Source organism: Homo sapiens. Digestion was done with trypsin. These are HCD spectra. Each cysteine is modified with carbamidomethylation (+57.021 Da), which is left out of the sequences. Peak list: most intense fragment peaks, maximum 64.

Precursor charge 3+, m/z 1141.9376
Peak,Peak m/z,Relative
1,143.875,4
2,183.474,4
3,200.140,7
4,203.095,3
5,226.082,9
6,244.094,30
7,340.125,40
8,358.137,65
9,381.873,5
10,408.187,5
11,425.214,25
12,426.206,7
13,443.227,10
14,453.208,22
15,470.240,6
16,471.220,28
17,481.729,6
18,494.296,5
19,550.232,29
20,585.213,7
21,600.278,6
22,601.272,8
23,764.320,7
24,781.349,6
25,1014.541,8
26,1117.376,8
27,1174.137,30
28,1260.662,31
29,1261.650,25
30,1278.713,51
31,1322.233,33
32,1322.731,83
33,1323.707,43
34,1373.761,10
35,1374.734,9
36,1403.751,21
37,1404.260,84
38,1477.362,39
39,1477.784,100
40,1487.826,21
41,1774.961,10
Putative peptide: ENNIFYSPISITSALGMVLLGAKDNTAQQISK [90%]
Mods: none
Chemical formula: C151H247N39O49S
Matched intensity: 49%
Protein: Serpin B4 (SERPINB4, P48594)
Organism: Homo sapiens
Neutral mass: 3422.791 Da
Fragment annotation: b2-H2O (226.082), b2 (244.094), b3-H2O (340.125), b3 (358.137), a4 (443.227), b4-H2O (453.208), b4 (471.220), b5-H2O (600.278), b5-NH3 (601.272), b6-NH3 (764.320), b6 (781.349), y20-NH3++ (1014.541), y12 (1260.662), y25++ (1278.713), y26++ (1322.233), y26++ iso1 (1322.731), y13 (1373.761), y27++ (1403.751)